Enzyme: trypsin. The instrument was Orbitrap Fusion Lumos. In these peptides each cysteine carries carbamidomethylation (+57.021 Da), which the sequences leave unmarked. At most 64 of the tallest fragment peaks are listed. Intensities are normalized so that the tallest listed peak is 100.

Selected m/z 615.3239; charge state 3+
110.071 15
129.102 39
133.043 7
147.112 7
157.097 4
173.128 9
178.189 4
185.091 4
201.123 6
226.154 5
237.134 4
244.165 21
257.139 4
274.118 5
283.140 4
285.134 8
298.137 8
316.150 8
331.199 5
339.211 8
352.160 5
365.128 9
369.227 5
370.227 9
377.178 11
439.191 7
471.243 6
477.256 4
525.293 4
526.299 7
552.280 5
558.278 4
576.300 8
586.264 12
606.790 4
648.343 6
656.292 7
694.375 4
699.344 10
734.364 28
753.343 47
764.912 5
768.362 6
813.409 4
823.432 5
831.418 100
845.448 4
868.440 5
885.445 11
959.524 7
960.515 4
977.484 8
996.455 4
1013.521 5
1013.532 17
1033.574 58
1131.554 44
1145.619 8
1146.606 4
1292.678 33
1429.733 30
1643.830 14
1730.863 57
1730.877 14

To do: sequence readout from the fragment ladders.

The precursor ion at m/z 615.3239 carries charge 3+, so its neutral mass is 1842.950 Da.

The y ions, taken from the C-terminus, build up from water plus a proton (19.018):
y1 147.112: +128.094 = K
y2 244.165: +97.053 = P
y3 331.199: +87.034 = S
y 576.300: +245.101 = perhaps M + N (order unknown)
y 734.364: +158.064 = perhaps A + S, or G + T (order unknown)
y 831.418: +97.054 = P
y 959.524: +128.106 = K
y 1145.619: +186.095 = perhaps W, or S + V (order unknown)
y 1292.678: +147.059 = F
y 1429.733: +137.055 = H
y 1643.830: +214.097 = perhaps D + V (order unknown)
y 1730.877: +87.047 = S
Going from the last y ion to the whole peptide (MH+): 113.08 = L/I

The b series goes from the N-terminus, and its starting value is a proton (1.007):
b2 201.123: +200.116 = perhaps L/I + S, or T + V (order unknown)
b3 316.150: +115.027 = D
b5 552.280: +236.130 = perhaps H + V (order unknown)
b6 699.344: +147.064 = F
b8 885.445: +186.101 = perhaps S + V (order unknown)
b9 1013.532: +128.087 = K

From b 316.150, y 1429.733 and the neutral mass: 99.08 = V

So far the sequence reads LSDVHF[gap 186.101]KP[gap 158.064][gap 245.101]SPK, with masses in place of the unread parts. L is written for L/I.

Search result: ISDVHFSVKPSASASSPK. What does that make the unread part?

The gap of 186.101 is SV, calculated 186.100.
The gap of 158.064 is SA, calculated 158.069.
The gap of 245.101 is SAS, calculated 245.101.
Calculated mass 1842.948 Da; observed 1842.950 Da.

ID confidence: secure, 99%
Annotated peaks: {"y1": 147.11, "y2": 244.17, "y3": 331.20, "y6": 576.30, "y8": 734.36, "y9": 831.42, "y10": 959.52, "y12": 1145.62, "y13": 1292.68, "y14": 1429.73, "y15++": 764.91, "y16": 1643.83, "y17": 1730.88, "b2": 201.12, "b3": 316.15, "b5": 552.28, "b6": 699.34, "b8": 885.45, "b9": 1013.53, "y1-H2O": 129.10, "y2-H2O": 226.15, "y3-H2O++": 157.10, "y6-H2O": 558.28, "y9-H2O": 813.41, "b3-H2O": 298.14, "b7-H2O": 768.36, "a2": 173.13, "internal PS": 185.09, "internal VH": 237.13, "internal HF-CO": 257.14, "internal HF": 285.13, "internal DVH": 352.16, "internal SDVH": 439.19, "H immonium": 110.07}